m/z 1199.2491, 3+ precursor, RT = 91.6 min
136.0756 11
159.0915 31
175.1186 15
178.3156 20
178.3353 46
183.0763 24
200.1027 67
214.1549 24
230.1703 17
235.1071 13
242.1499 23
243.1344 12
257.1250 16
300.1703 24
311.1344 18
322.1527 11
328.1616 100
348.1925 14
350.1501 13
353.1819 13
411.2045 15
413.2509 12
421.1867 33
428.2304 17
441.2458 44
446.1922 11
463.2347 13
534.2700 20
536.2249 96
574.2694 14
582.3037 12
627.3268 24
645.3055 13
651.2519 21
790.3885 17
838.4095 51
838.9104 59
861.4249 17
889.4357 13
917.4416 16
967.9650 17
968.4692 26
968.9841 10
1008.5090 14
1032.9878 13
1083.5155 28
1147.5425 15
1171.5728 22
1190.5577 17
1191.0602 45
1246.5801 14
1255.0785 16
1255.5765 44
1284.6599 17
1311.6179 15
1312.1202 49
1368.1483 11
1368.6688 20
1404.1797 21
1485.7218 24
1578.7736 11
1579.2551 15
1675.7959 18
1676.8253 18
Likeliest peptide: AQQLWYAIIESQTETGTPYMLYK[+229.1629]DSC[+57.0215]NR
Assignment confidence: 0.99
Calculated mass: 3594.7326 Da
Backbone bonds with an ion: 19 of 27
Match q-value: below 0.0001
From protein: Ribonucleoside-diphosphate reductase large subunit (RRM1, P23921)
Protein positions: 386-413
Species: Homo sapiens
Observed mass: 3594.725 Da
Order not fixed by the main ion series: A1-Q2, S11-E14, G16-T17, Y19-M20, S25-N27
Interpreted peaks: 136.0756 [Y immonium], 159.0915 [W immonium], 175.1186 [y(1)], 183.0763 [b(2)-17], 200.1027 [b(2)], 214.1549 [int QL-28], 230.1703 [whole tag], 235.1071 [int YA], 242.1499 [int QL], 243.1344 [int IE], 257.1250 [int QQ], 300.1703 [a(3)], 311.1344 [b(3)-17], 322.1527 [int WY-28], 328.1616 [b(3)], 348.1925 [int YAI], 350.1501 [int WY], 413.2509 [a(4)], 421.1867 [int WYA], 428.2304 [int QLW], 441.2458 [b(4)], 463.2347 [int LWY], 534.2700 [int LWYA], 536.2249 [y(4)], 627.3268 [b(5)], 651.2519 [y(5)], 790.3885 [b(6)], 838.4095 [y(11)^2], 838.9104 [y(11)^2+i], 861.4249 [b(7)], 917.4416 [y(13)^2], 967.9650 [y(14)^2], 968.4692 [y(14)^2+i], 1008.5090 [y(6)], 1171.5728 [y(7)], 1190.5577 [y(18)^2], 1191.0602 [y(18)^2+i], 1255.0785 [y(19)^2], 1255.5765 [y(19)^2+i], 1284.6599 [y(8)], 1311.6179 [y(20)^2], 1578.7736 [y(10)]

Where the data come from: Sample from Homo sapiens. Experimental condition: material: cultured cells. Enzyme: trypsin. Spectra were recorded on Orbitrap Fusion Lumos using HCD fragmentation.